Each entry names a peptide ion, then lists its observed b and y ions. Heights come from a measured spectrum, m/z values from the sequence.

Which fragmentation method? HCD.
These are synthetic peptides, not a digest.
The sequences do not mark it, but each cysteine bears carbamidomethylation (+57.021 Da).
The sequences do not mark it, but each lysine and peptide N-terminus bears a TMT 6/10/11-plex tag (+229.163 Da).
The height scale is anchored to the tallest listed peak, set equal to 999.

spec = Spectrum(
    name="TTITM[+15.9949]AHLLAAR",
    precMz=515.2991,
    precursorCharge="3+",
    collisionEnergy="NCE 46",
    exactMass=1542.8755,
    msms={864.4698: (70, "b6"), 793.4327: (110, "b5"), 751.4573: (130, "y7"), 680.4202: (240, "y6"), 646.3973: (609, "b4"), 545.3496: (529, "b3"), 543.3613: (879, "y5"), 432.2656: (999, "b2"), 430.2773: (789, "y4"), 376.2323: (10, "y7^2"), 340.7137: (160, "y6^2"), 331.2179: (300, "b1"), 317.1932: (250, "y3"), 246.1561: (100, "y2"), 175.1190: (659, "y1")}
)

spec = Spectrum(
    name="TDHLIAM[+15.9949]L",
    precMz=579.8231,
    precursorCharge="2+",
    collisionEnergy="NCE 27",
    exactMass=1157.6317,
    msms={880.5090: (150, "b6"), 809.4719: (350, "b5"), 696.3878: (230, "b4"), 583.3038: (190, "b3"), 576.3425: (20, "y5"), 514.2758: (999, "b7^2"), 463.2585: (60, "y4"), 446.2448: (60, "b2"), 440.7581: (769, "b6^2"), 405.2396: (310, "b5^2"), 350.1744: (380, "y3"), 348.6975: (420, "b4^2"), 279.1373: (320, "y2")}
)

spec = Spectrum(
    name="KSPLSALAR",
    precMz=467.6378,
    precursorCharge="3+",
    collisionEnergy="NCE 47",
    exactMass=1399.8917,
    msms={1042.6661: (10, "b6"), 971.6290: (20, "b5"), 814.4781: (110, "y8"), 727.4461: (180, "y7"), 674.4601: (30, "b2"), 630.3933: (80, "y6"), 578.3787: (20, "b7^2"), 521.8367: (90, "b6^2"), 517.3093: (210, "y5"), 486.3181: (619, "b5^2"), 442.8021: (460, "b4^2"), 386.2601: (40, "b3^2"), 359.2401: (90, "y3"), 337.7337: (370, "b2^2"), 294.2177: (140, "b1^2"), 246.1561: (100, "y2"), 175.1190: (999, "y1")}
)

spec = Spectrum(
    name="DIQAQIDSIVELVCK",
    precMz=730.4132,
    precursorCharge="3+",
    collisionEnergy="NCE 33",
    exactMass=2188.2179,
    msms={1441.7736: (40, "b11"), 1312.7310: (20, "b10"), 1291.7129: (20, "y9"), 1213.6626: (90, "b9"), 1100.5785: (230, "b8"), 1013.5465: (120, "b7"), 976.5699: (220, "y6"), 898.5195: (150, "b6"), 877.5015: (250, "y5"), 785.4355: (509, "b5"), 748.4589: (200, "y4"), 657.3769: (220, "b4"), 635.3748: (490, "y3"), 586.3398: (250, "b3"), 536.3064: (999, "y2"), 458.2812: (50, "b2"), 376.2757: (260, "y1"), 318.1910: (10, "y3^2"), 268.6568: (10, "y2^2")}
)

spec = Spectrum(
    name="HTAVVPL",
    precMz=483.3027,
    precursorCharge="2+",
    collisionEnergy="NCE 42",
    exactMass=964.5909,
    msms={737.4507: (40, "b5"), 638.3823: (390, "b4"), 539.3139: (789, "b3"), 468.2768: (320, "b2"), 367.2291: (190, "b1"), 229.1547: (999, "y2"), 132.1019: (10, "y1")}
)

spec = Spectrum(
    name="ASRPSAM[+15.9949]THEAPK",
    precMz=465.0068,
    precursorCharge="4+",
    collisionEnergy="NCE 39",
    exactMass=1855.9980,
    msms={673.4082: (70, "y4"), 657.3397: (40, "y10^2"), 592.8058: (110, "b9^2"), 544.3656: (220, "y3"), 524.2764: (150, "b8^2"), 473.7525: (70, "b7^2"), 473.3285: (999, "y2"), 462.2329: (20, "b11^3"), 456.2610: (30, "y6^2"), 438.5538: (60, "b10^3"), 405.7372: (20, "y5^2"), 400.2348: (60, "b6^2"), 395.5396: (60, "b9^3"), 388.2393: (30, "b2"), 376.2757: (420, "y1"), 272.6739: (60, "b3^2"), 237.1679: (260, "y2^2")}
)

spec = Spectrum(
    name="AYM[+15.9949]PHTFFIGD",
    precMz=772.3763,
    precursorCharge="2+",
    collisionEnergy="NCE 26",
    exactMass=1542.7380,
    msms={1093.5338: (40, "b7"), 946.4654: (60, "b6"), 933.4465: (50, "y8"), 845.4177: (110, "b5"), 836.3937: (10, "y7"), 705.8575: (220, "b10^2"), 699.3348: (30, "y6"), 677.3468: (679, "b9^2"), 620.8047: (999, "b8^2"), 611.3060: (90, "b3"), 598.2871: (40, "y5"), 547.2706: (340, "b7^2"), 473.7363: (190, "b6^2"), 464.2707: (10, "b2"), 451.2187: (30, "y4"), 423.2125: (80, "b5^2"), 304.1503: (30, "y3")}
)

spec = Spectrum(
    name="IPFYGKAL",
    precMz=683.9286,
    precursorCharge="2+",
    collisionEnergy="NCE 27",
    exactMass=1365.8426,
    msms={1024.6029: (450, "y7"), 780.4817: (20, "y5"), 750.4388: (20, "b4"), 618.3813: (70, "b7^2"), 617.4184: (30, "y4"), 587.3754: (10, "b3"), 582.8627: (40, "b6^2"), 512.8051: (120, "y7^2"), 343.2543: (999, "b1")}
)